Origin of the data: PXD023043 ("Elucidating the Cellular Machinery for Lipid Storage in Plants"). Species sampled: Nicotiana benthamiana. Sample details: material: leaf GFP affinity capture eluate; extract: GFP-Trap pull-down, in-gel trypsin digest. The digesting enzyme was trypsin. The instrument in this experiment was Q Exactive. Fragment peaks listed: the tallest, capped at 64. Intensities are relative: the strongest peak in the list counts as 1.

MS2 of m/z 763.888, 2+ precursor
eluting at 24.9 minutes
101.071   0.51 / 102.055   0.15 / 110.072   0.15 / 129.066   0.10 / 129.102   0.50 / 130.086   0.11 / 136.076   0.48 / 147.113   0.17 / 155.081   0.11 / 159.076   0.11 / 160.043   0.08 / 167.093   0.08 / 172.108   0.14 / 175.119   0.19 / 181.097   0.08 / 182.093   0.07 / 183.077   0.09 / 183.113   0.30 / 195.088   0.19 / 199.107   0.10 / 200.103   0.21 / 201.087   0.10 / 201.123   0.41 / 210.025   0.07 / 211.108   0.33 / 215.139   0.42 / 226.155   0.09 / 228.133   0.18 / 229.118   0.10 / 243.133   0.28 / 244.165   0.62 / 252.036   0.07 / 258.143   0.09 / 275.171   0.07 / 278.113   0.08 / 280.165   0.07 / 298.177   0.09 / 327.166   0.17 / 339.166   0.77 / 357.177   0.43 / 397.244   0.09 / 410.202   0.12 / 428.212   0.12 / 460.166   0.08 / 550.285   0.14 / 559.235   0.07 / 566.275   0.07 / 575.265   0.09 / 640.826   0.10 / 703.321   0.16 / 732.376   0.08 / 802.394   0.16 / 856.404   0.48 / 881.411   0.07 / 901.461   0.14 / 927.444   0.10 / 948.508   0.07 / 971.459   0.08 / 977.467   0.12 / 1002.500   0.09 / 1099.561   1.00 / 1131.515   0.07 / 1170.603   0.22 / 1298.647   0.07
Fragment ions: imm Q 101.071, a1 102.055, y1-H2O 129.102, y1-NH3 130.086, y1 147.113, internal-QA-CO 172.108, internal-PT-H2O 181.097, internal-PT 199.107, internal-QA 200.103, a2 201.123, b2-H2O 211.108, y2-H2O 226.155, internal-VQ 228.133, b2 229.118, y2 244.165, internal-PTV-H2O 280.165, internal-PTV 298.177, b3-H2O 339.166, b3 357.177, internal-PTVV 397.244, b4-H2O 410.202, b4 428.212, internal-QTDD 460.166, y10^2 550.285, y5 575.265, y12-H2O^2 640.826, y6 703.321, y7 802.394, y8 901.461, y9 1002.500, y10 1099.561, y11 1170.603, y12 1298.647
Ranked matches:
- EVQAPTVVQTDDPK | 0.99
Modified residues: none
Share of listed intensity explained: 63%